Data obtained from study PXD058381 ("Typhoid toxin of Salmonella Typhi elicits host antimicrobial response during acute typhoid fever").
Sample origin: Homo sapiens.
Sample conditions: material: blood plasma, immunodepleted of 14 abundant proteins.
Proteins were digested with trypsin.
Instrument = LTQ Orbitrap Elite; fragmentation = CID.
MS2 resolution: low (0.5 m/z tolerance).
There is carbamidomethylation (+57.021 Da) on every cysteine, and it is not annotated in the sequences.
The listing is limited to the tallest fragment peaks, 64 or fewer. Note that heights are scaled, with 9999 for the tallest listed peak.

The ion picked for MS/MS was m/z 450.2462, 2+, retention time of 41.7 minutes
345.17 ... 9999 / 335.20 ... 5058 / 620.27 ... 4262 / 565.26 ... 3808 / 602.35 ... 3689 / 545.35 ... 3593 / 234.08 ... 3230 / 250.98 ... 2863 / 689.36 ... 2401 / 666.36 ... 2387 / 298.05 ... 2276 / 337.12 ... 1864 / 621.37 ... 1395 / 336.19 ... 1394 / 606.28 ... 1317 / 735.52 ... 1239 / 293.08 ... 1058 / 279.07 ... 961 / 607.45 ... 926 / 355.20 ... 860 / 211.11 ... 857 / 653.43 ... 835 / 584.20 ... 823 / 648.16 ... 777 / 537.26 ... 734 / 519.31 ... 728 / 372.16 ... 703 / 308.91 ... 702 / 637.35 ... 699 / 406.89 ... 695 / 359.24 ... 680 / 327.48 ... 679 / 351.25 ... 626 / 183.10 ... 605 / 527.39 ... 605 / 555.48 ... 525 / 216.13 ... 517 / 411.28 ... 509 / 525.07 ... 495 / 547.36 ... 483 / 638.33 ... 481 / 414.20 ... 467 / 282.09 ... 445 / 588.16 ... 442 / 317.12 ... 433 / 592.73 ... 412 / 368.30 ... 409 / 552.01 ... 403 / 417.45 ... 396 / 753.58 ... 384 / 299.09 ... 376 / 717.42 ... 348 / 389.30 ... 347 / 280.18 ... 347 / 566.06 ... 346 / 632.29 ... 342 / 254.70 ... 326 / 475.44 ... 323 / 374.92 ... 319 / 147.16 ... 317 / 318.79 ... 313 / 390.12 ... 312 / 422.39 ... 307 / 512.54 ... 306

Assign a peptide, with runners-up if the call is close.
(pyro)-QVSGPLTSK - confident

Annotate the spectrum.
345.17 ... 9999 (y7²⁺) / 335.20 ... 5058 (y3) / 620.27 ... 4262 (unassigned) / 565.26 ... 3808 (b6) / 602.35 ... 3689 (y6) / 545.35 ... 3593 (y5) / 234.08 ... 3230 (y2) / 250.98 ... 2863 (unassigned) / 689.36 ... 2401 (y7) / 666.36 ... 2387 (b7) / 298.05 ... 2276 (b3) / 337.12 ... 1864 (b4-H2O) / 621.37 ... 1395 (unassigned) / 336.19 ... 1394 (unassigned) / 606.28 ... 1317 (unassigned) / 735.52 ... 1239 (unassigned) / 293.08 ... 1058 (unassigned) / 279.07 ... 961 (unassigned) / 607.45 ... 926 (unassigned) / 355.20 ... 860 (b4) / 211.11 ... 857 (b2) / 653.43 ... 835 (unassigned) / 584.20 ... 823 (unassigned) / 648.16 ... 777 (unassigned) / 537.26 ... 734 (a6) / 519.31 ... 728 (unassigned) / 372.16 ... 703 (unassigned) / 308.91 ... 702 (unassigned) / 637.35 ... 699 (unassigned) / 406.89 ... 695 (unassigned) / 359.24 ... 680 (unassigned) / 327.48 ... 679 (unassigned) / 351.25 ... 626 (unassigned) / 183.10 ... 605 (a2) / 527.39 ... 605 (y5-H2O) / 555.48 ... 525 (unassigned) / 216.13 ... 517 (unassigned) / 411.28 ... 509 (unassigned) / 525.07 ... 495 (unassigned) / 547.36 ... 483 (b6-H2O) / 638.33 ... 481 (unassigned) / 414.20 ... 467 (unassigned) / 282.09 ... 445 (unassigned) / 588.16 ... 442 (unassigned) / 317.12 ... 433 (unassigned) / 592.73 ... 412 (unassigned) / 368.30 ... 409 (unassigned) / 552.01 ... 403 (unassigned) / 417.45 ... 396 (unassigned) / 753.58 ... 384 (unassigned) / 299.09 ... 376 (unassigned) / 717.42 ... 348 (unassigned) / 389.30 ... 347 (unassigned) / 280.18 ... 347 (unassigned) / 566.06 ... 346 (unassigned) / 632.29 ... 342 (unassigned) / 254.70 ... 326 (unassigned) / 475.44 ... 323 (unassigned) / 374.92 ... 319 (unassigned) / 147.16 ... 317 (y1) / 318.79 ... 313 (unassigned) / 390.12 ... 312 (unassigned) / 422.39 ... 307 (unassigned) / 512.54 ... 306 (unassigned)

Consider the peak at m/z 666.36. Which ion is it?
m/z 666.36, ion b7, the first 7 residues (QVSGPLT), charge 1+.